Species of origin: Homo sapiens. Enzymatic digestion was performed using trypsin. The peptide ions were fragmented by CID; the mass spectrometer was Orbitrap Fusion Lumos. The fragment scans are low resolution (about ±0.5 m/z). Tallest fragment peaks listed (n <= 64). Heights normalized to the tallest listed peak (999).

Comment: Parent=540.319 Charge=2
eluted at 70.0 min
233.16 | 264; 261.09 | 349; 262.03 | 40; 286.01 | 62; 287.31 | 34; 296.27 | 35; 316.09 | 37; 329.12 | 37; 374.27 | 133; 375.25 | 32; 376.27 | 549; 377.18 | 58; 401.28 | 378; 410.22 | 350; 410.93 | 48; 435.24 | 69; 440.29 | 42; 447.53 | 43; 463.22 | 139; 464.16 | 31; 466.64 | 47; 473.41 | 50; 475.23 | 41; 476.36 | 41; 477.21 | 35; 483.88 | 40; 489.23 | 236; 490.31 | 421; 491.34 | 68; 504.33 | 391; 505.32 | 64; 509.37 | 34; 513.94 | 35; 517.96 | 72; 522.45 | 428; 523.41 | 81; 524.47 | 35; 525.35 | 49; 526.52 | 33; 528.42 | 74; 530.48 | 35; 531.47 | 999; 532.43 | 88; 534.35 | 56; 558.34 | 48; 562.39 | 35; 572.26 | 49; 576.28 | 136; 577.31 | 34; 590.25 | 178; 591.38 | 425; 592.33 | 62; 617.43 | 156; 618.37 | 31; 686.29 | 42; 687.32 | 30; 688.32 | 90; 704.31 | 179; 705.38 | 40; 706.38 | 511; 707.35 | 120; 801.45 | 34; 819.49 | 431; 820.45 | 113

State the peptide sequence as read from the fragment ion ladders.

A precursor at m/z 540.319 with charge 2+ means a neutral mass of 1078.623 Da.

Stepping through the y ions from the C-terminus, beginning from water plus a proton (19.018):
y1 376.27: +357.25 = K(+229.16)
y2 490.31: +114.04 = N
y3 591.38: +101.07 = T
y4 706.38: +115.00 = D
y5 819.49: +113.11 = L/I
The last y ion falls 260.14 short of MH+, which corresponds to a mass that would fit E + M, or F + L/I, or L/I + M(+15.99), or P + Y

b ladder as read from the N-terminus, with a proton (1.007) as the base:
b2 261.09: +260.08 = a mass that would fit E + M, or F + L/I, or L/I + M(+15.99), or P + Y
b3 374.27: +113.18 = L/I
b4 489.23: +114.96 = D
b5 590.25: +101.02 = T
b6 704.31: +114.06 = N
Difference between MH+ less water and the last b ion: 357.31 = K(+229.16)

Combined: {260.08}LDTNK(tmt). These steps give only the mass of each gap. L stands for leucine or isoleucine, which have the same mass.

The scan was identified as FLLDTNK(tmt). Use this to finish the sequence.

260.08: FL, 260.152 by calculation
Whole peptide: calculated 1078.623 Da, measured 1078.623.

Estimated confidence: high
What each peak is: {"a(2)": 233.16, "b(2)": 261.09, "b(3)": 374.27, "b(3) 13C": 375.25, "y(1)": 376.27, "y(1) 13C": 377.18, "y(5)++": 410.22, "b(4)": 489.23, "y(2)": 490.31, "y(2) 13C": 491.34, "precursor-H2O++": 531.47, "b(5)-H2O": 572.26, "b(5)": 590.25, "y(3)": 591.38, "y(3) 13C": 592.33, "b(6)-H2O": 686.29, "y(4)-H2O": 688.32, "b(6)": 704.31, "b(6) 13C": 705.38, "y(4)": 706.38, "y(4) 13C": 707.35, "y(5)-H2O": 801.45, "y(5)": 819.49, "y(5) 13C": 820.45}